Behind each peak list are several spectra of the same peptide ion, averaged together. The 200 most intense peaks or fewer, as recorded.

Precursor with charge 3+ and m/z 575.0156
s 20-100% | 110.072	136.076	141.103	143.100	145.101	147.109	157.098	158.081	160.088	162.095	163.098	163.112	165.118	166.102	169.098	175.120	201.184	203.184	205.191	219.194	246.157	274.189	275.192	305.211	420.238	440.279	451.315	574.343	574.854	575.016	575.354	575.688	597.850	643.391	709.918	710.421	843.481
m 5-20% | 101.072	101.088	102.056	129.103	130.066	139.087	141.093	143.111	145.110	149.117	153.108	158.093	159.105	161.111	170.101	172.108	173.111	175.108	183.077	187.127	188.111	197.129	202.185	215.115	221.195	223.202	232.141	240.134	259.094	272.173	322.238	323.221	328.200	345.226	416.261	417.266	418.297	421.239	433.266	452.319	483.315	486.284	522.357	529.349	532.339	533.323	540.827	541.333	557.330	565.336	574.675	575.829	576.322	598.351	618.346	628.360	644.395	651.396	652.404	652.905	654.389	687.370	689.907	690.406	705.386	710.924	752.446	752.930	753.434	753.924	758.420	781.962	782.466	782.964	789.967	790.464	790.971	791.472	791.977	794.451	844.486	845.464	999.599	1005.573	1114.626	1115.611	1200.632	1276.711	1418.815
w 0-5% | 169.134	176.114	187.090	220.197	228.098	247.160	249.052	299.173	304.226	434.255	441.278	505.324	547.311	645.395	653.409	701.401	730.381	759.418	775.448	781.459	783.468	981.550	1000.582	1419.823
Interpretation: (itraq8)-DLK(itraq8)DNIALGR
Confidence: 99%
Also possible: none
Mods: an iTRAQ 8-plex tag on the N-terminus and an iTRAQ 8-plex tag on K3
Explained intensity: 26%
Bonds covered: 9 of 9
Residues the ladder does not order: none
Matched peaks: 158.093 is y1-NH3, 175.120 is y1, 215.115 is y2-NH3, 232.141 is y2, 305.211 is whole tag, 328.200 is y3-NH3, 345.226 is y3, 416.261 is y4, 417.266 is y4 13C, 420.238 is b1, 421.239 is b1 13C, 483.315 is b3++, 505.324 is a2, 529.349 is y5, 533.323 is b2, 540.827 is b4++, 541.333 is b4++ 13C, 575.016 is precursor+++, 575.354 is precursor+++ 13C, 575.688 is precursor+++ 13C2, 597.850 is b5++, 598.351 is b5++ 13C, 643.391 is y6, 644.395 is y6 13C, 645.395 is y6 13C2, 652.404 is y9++, 652.905 is y9++ 13C, 653.409 is y9++ 13C2, 654.389 is b6++, 689.907 is b7++, 690.406 is b7++ 13C, 758.420 is y7, 759.418 is y7 13C

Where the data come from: Sample organism: Escherichia coli. Fragmentation was done with HCD.